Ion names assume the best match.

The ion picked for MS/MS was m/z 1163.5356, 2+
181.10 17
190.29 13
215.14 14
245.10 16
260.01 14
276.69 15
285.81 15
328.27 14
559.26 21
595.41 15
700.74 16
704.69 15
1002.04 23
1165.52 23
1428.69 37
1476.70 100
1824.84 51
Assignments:
y10 1165.52
y13 1476.70
y16 1824.84
b2 245.10
b6 559.26
b2-CH4SO 181.10
Candidate peptides: {"M(+15.99)PSAVGYQPTLSTEMGELQDR": "fairly confident"}
PTMs: oxidation on M1 | Share of listed intensity explained: 54% | Bond coverage: 5 of 20 | Protein match: ATP synthase subunit beta 2 (atpD2, Q8KAC9) | Species: Chlorobaculum tepidum | Precursor neutral mass: 2325.057 Da | Order taken from the database: M1-P2, S3-V5, Y7-Q8, P9-L11, S12-R21

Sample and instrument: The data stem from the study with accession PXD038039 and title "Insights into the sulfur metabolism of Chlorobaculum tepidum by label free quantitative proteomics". The sample material stems from Chlorobaculum tepidum TLS. Recorded for this sample: material: whole cell lysate; time: 20 hours post incubation. The digest was prepared with trypsin. Fragmentation was carried out by HCD.